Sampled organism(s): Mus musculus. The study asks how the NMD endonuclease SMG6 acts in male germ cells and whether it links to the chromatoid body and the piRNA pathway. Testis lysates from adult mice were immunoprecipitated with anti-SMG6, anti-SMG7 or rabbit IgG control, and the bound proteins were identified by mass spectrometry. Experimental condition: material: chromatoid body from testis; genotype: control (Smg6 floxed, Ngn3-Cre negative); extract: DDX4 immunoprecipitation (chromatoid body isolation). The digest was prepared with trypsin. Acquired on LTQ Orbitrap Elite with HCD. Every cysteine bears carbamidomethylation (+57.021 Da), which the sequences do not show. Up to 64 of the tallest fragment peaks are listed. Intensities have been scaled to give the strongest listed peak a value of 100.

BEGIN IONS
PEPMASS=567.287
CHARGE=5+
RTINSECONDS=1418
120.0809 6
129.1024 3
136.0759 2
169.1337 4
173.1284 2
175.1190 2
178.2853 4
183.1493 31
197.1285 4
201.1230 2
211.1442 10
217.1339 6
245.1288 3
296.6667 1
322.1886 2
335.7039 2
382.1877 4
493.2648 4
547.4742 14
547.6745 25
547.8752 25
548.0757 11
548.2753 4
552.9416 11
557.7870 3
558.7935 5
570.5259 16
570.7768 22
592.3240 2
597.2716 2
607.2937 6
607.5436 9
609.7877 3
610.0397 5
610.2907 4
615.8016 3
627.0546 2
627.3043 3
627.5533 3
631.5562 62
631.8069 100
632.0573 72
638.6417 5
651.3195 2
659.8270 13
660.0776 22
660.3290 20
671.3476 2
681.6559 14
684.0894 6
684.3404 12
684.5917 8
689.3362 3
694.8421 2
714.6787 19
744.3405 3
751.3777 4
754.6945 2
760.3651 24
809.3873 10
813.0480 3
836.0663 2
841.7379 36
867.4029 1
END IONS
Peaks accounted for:
175.1190: y_1 +R
335.7039: y_5++
493.2648: y_7++ +WE
557.7870: y_8++ +E
552.9416: y_13+++
638.6417: y_15+++ +QE
681.6559: y_16+++ +E
714.6787: y_17+++ +V
760.3651: y_18+++ +H
809.3873: y_19+++ +F
841.7379: y_20+++ +P
547.4742: y_22^5 +PL
197.1285: b_2 +VP
169.1337: a_2
382.1877: PFH internal
592.3240: PLPFH internal
120.0809: imm. F
547.6745: y_22^5 isotope
547.8752: y_22^5 2nd isotope
548.0757: y_22^5 3rd isotope
Proposed sequence: VPLPFHVEQEAREGEEWERELPR
Conf.: near certain
Modified residues: none
Molecular formula: C126H190N36O39
Calculated monoisotopic mass: 2831.3991 Da
Intensity explained: 31%
Cleavages seen: 13 of 22
Protein: thioredoxin-dependent peroxiredoxin (Prdx4, B1AZS9)
Protein positions: 25-47
Residues the ladder does not order: Q9-E10, A11-E15, W17-E18, R19-P22